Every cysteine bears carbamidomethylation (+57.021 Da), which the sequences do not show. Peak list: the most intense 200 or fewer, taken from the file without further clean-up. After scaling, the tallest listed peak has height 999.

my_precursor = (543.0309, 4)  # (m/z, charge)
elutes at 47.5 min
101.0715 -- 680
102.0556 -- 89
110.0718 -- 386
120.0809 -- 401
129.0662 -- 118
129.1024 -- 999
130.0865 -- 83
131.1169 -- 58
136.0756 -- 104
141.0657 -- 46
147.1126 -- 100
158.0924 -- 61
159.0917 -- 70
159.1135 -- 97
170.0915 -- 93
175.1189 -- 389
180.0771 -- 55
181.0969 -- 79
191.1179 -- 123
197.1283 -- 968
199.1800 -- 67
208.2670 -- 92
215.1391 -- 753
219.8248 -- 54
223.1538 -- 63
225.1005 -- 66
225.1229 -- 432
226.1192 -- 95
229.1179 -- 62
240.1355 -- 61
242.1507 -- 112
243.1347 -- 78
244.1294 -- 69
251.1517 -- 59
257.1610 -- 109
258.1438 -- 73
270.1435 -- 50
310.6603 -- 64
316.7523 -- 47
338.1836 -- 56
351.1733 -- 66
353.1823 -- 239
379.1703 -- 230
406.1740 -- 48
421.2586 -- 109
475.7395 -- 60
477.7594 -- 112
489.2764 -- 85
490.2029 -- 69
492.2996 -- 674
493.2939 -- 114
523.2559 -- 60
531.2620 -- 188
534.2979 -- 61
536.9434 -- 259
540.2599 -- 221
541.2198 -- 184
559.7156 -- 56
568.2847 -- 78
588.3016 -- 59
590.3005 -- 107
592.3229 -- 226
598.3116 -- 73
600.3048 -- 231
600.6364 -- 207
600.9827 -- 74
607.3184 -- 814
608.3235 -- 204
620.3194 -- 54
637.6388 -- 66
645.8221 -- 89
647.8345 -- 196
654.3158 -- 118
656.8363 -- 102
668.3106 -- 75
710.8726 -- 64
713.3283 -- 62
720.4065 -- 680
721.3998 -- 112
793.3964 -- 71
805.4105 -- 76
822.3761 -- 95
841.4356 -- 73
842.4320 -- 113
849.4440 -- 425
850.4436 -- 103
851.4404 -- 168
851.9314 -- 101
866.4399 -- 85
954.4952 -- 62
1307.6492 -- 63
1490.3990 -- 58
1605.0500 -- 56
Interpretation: ELQPGSHIQSDKEIDAFVR (99%)
Elemental formula: C94H149N27O32 | Monoisotopic mass: 2168.0862 Da | Error: +3.8 ppm | Matched intensity: 56% | Source protein: Choline dehydrogenase, mitochondrial (CHDH, Q8NE62) | Organism: Homo sapiens | Order not shown by the fragments: E1-L2, G5-H7, S10-D11, F17-V18
Peak identities: 101.0715 Q immonium; 102.0556 a1; 110.0718 H immonium; 120.0809 F immonium; 158.0924 y1-NH3; 175.1189 y1; 215.1391 a2; 223.1538 internal-HI-CO; 225.1229 b2-H2O; 226.1192 internal-QP; 229.1179 internal-ID; 240.1355 internal-KE-H2O; 242.1507 internal-LQ; 243.1347 b2; 244.1294 internal-DK; 251.1517 internal-HI; 257.1610 y2-NH3; 258.1438 internal-KE; 338.1836 internal-SHI; 353.1823 b3-H2O; 379.1703 internal-PGSH; 421.2586 y3; 489.2764 y8 2+; 492.2996 y4; 590.3005 y10 2+; 600.3048 y16 3+; 600.6364 y16 3+ 13C; 607.3184 y5; 608.3235 y5 13C; 620.3194 internal-PGSHIQ; 645.8221 y11-NH3 2+; 710.8726 y12 2+; 720.4065 y6; 842.4320 y15-H2O 2+; 849.4440 y7; 850.4436 y7 13C; 851.4404 y15 2+; 1307.6492 y11

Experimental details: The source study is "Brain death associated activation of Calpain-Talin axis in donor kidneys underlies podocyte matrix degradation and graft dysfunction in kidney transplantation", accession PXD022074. The sample was obtained from Homo sapiens. Experimental condition: run type: fraction series; material: kidney cortex biopsy, pooled; fraction: gel slice 12. Cleavage enzyme: trypsin. The experiment used Q Exactive HF as its mass spectrometer.